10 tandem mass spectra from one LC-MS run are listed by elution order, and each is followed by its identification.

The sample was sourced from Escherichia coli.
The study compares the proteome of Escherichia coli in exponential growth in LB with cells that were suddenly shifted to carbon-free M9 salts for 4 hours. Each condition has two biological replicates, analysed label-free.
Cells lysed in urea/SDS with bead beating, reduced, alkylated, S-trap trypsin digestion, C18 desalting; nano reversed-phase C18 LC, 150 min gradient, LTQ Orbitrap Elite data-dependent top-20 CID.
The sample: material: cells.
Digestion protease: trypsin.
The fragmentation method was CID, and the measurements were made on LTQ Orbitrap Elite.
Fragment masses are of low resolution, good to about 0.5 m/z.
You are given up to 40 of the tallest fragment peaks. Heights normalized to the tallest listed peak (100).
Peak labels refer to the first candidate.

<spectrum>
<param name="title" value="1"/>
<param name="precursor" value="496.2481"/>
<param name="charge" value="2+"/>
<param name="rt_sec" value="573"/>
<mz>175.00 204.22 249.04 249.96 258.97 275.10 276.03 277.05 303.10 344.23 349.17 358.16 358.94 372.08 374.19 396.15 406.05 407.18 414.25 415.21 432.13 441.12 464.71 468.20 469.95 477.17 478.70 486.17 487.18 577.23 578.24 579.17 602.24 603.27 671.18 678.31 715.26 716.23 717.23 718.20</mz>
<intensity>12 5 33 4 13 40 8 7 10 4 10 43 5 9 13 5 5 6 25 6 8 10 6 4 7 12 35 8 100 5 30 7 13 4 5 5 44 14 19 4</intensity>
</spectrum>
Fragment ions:
ion	m/z
y3	275.10
y6	578.24
y7	715.26
y7 2+	358.16
b2	277.05
b5	602.24
b6	717.23
y4-H2O	372.08
y7-H2O 2+	349.17
b2-H2O	258.97
b3-H2O	396.15
a2	249.04
b3 or b8-H2O 2+	414.25
precursor-H2O 2+	487.18
y6 13C	579.17
b5 13C	603.27
y7 13C	716.23
b6 13C	718.20
Suggested sequence: YIHSTDAGK, 99%
Mods: none; Formula: C43H66N12O15; Precursor error: +4.6 ppm; Observed mass: 990.482 Da

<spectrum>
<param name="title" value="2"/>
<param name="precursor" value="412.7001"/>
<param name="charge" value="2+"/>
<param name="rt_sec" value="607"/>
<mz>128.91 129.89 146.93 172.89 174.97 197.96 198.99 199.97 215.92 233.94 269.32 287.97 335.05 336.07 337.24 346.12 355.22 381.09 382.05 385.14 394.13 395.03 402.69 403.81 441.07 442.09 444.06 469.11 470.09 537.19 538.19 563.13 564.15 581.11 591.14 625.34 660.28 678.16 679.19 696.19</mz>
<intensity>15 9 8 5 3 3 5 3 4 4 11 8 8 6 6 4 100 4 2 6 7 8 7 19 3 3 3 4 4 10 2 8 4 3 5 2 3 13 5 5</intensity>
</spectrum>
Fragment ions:
ion	m/z
y1	146.93
y2	233.94
y3	381.09
y4	537.19
y4 2+	269.32
y6 2+	355.22
b2	172.89
b3	287.97
b4	444.06
b5	591.14
b6	678.16
y1-H2O	128.91
a5	563.13
precursor-H2O 2+	403.81
y4 13C	538.19
b6 13C	679.19
Suggested sequence: DGDRFSK, 99%
Mods: none; Formula: C34H53N11O13; Precursor error: +3.9 ppm; Observed mass: 823.386 Da

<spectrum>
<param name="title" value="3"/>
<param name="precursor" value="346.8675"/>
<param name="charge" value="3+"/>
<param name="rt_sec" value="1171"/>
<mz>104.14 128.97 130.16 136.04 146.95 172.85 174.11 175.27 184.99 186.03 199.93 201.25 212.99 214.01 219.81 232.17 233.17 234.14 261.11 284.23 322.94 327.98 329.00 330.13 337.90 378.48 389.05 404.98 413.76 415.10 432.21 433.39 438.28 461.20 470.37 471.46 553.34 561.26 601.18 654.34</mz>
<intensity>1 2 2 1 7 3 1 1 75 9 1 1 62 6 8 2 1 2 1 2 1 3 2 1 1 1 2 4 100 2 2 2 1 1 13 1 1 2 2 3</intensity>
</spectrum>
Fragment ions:
ion	m/z
y1	146.95
y3 2+	219.81
y5	654.34
y5 2+	327.98
y7 2+	413.76
y8 2+	470.37
b2	212.99
y1-H2O	128.97
a2	184.99
Suggested sequence: VLATTDYKK, 99%
Mods: none; Formula: C47H79N11O15; Precursor error: +4.8 ppm; Observed mass: 1037.581 Da

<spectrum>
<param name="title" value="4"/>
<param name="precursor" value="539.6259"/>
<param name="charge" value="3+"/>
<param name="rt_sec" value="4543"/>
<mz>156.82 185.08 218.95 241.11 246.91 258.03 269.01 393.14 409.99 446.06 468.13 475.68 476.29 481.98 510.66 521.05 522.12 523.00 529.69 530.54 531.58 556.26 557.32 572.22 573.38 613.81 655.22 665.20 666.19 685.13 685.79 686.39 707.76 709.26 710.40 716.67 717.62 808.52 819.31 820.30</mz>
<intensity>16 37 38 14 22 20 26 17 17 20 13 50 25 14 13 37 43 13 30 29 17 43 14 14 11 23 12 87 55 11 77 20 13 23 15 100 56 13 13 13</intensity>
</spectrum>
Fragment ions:
ion	m/z
y3	393.14
y4	556.26
y5	655.22
y13 2+	716.67
b2	185.08
b10 2+	481.98
y6-NH3	709.26
y12 3+ or b9 2+	446.06
y4 13C	557.32
Suggested sequence: SPPVRVPGTAVYMSR, 90%
Mods: none; Formula: C71H117N21O20S; Precursor error: +3.4 ppm; Observed mass: 1615.856 Da

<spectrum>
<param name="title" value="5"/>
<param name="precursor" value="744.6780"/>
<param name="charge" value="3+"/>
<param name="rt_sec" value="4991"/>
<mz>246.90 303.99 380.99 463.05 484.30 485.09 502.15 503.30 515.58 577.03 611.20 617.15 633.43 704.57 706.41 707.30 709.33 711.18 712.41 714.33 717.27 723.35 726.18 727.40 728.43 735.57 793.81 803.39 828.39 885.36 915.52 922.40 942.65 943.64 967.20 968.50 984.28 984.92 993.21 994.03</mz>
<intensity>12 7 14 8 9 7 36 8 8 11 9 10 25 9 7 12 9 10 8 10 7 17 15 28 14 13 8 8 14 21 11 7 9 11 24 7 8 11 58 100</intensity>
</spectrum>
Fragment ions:
ion	m/z
y3	380.99
y6	726.18
y13 2+	707.30
y15 2+	828.39
y16 2+	885.36
y17 2+	942.65
y18 2+	993.21
b2	246.90
b4	463.05
b5	577.03
y18-H2O 2+	984.28
y9 2+ or b8 2+	484.30
y12 2+ or b11 2+	633.43
b8 or y9	967.20
Suggested sequence: VM(ox)TDNGWFAARPSGTEDAYK, 90%
Mods: oxidation on M2; Formula: C97H142N26O33S; Precursor error: +7.5 ppm; Observed mass: 2231.012 Da

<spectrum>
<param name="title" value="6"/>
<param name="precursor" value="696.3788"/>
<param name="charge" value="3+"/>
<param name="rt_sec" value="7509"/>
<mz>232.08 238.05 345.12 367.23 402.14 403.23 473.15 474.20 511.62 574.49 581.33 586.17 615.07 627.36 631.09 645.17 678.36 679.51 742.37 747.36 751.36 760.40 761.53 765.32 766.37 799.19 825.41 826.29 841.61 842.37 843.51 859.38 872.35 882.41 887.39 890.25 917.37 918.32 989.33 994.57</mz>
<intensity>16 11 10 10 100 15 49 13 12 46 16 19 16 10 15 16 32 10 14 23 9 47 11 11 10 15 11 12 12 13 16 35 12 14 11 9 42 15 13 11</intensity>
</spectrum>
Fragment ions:
ion	m/z
y2	232.08
y3	345.12
y4	402.14
y5	473.15
y6	574.49
y7	645.17
y8	760.40
y9	859.38
y12 2+	586.17
b9	917.37
b17 2+	843.51
b18 2+	872.35
y7-H2O	627.36
y8-H2O	742.37
y9-NH3	842.37
y4 13C	403.23
y5 13C	474.20
y8 13C	761.53
b9 13C	918.32
Suggested sequence: AVGIKGDYLPDVVDATAGLGR, 90%
Mods: none; Formula: C92H151N25O30; Precursor error: +4.2 ppm; Observed mass: 2086.115 Da

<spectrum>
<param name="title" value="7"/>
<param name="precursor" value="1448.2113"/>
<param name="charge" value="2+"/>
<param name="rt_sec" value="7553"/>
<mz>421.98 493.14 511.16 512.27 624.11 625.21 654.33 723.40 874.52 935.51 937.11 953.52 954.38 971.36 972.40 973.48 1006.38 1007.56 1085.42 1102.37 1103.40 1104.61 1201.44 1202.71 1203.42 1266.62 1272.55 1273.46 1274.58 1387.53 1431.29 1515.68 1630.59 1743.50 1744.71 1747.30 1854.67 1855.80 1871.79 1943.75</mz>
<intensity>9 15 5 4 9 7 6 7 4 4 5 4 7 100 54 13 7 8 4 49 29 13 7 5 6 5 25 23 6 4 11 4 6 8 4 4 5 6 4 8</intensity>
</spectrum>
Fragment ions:
ion	m/z
y5	654.33
y7	874.52
y8	971.36
y9	1102.37
y10	1201.44
y11	1272.55
y12	1387.53
y13	1515.68
y15	1743.50
y16	1871.79
b5	511.16
b6	624.11
b7	723.40
b12	1266.62
y8-NH3	954.38
y9-NH3	1085.42
y16-NH3	1854.67
b4-H2O	421.98
b5-H2O	493.14
b9-H2O	935.51
b10-H2O	1006.38
b10-NH3	1007.56
y8 13C	972.40
y9 13C	1103.40
y11 13C	1273.46
y16-NH3 13C	1855.80
Suggested sequence: (pyro)-QLQSALVETAQNNQDAVMPGYTHLQR, 99%
Mods: cyclisation to pyroglutamate on the N-terminus; Formula: C123H195N37O42S; Precursor error: +3.4 ppm; Observed mass: 2894.408 Da

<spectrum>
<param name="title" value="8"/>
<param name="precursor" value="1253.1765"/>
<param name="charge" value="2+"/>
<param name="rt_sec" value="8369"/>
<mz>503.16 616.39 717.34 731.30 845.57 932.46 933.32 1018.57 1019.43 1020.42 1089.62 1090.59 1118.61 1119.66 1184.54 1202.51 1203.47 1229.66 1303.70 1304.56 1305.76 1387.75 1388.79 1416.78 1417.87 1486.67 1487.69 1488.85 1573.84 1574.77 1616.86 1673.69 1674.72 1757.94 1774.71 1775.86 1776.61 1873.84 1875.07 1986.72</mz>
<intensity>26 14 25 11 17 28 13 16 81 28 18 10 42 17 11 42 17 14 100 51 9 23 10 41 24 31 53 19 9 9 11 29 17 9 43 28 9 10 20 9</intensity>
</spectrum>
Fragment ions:
ion	m/z
y4	503.16
y5	616.39
y6	717.34
y7	845.57
y8	932.46
y9	1019.43
y10	1118.61
y12	1303.70
y13	1416.78
y14	1487.69
y15	1616.86
y16	1673.69
y17	1774.71
y18	1873.84
y19	1986.72
b7	731.30
b10	1018.57
b11	1089.62
b12	1202.51
b14	1387.75
b15	1486.67
b16	1573.84
y11-NH3	1229.66
y17-NH3	1757.94
b12-H2O	1184.54
y8 13C	933.32
y9 13C	1020.42
b11 13C	1090.59
y10 13C	1119.66
b12 13C	1203.47
y12 13C	1304.56
b14 13C	1388.79
y13 13C	1417.87
y14 13C	1488.85
b16 13C	1574.77
y16 13C	1674.72
y17 13C	1775.86
Suggested sequence: YGVQALVTGEALGQVSSQTLTNLR, 99%
Mods: none; Formula: C108H181N31O37; Precursor error: +6.0 ppm; Observed mass: 2504.338 Da

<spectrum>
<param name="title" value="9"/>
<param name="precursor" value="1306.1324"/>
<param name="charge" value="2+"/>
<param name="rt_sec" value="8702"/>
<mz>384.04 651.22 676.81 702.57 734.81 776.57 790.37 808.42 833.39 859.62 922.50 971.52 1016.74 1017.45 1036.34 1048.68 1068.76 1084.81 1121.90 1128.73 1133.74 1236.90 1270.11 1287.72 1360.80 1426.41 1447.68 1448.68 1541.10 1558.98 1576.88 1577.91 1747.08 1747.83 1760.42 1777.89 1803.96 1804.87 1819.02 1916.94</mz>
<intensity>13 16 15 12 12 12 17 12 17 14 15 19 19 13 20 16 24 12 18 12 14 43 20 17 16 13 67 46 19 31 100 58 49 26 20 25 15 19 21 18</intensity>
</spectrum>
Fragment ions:
ion	m/z
y7	776.57
y9	1068.76
y11	1236.90
y13	1447.68
y14	1576.88
y16	1747.08
y17	1803.96
b7	808.42
b9	922.50
b7-H2O	790.37
b10-H2O	1017.45
b17-NH3	1819.02
y13 13C	1448.68
y14 13C	1577.91
y17 13C	1804.87
Suggested sequence: GM(ox)DVLEFGGIEPNPAYETLMNAVK, 90%
Mods: oxidation on M2; Formula: C115H179N27O38S2; Precursor error: +6.0 ppm; Observed mass: 2610.250 Da

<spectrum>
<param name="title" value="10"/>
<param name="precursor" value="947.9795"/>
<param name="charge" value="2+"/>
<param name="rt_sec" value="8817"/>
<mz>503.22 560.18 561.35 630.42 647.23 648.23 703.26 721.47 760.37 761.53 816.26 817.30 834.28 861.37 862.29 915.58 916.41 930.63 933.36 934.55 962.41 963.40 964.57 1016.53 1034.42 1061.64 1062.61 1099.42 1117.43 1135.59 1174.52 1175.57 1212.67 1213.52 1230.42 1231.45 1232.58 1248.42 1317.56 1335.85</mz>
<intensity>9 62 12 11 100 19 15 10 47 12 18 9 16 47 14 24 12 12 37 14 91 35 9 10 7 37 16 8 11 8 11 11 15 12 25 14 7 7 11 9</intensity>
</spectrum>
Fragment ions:
ion	m/z
y6	503.22
y7	560.18
y8	647.23
y9	760.37
y10	861.37
y11	962.41
y12	1061.64
y13	1174.52
b7	834.28
b8	933.36
b9	1034.42
b10	1135.59
b11	1248.42
b6-H2O	703.26
b7-H2O	816.26
b10-H2O	1117.43
b12-H2O	1317.56
y7 13C	561.35
y8 13C	648.23
y9 13C	761.53
b7-H2O 13C	817.30
y10 13C	862.29
b8 13C	934.55
y11 13C	963.40
y12 13C	1062.61
Suggested sequence: TFDLDELVTTLSGGNGAGK, 90%
Mods: none; Formula: C81H131N21O31; Precursor error: +6.6 ppm; Observed mass: 1893.944 Da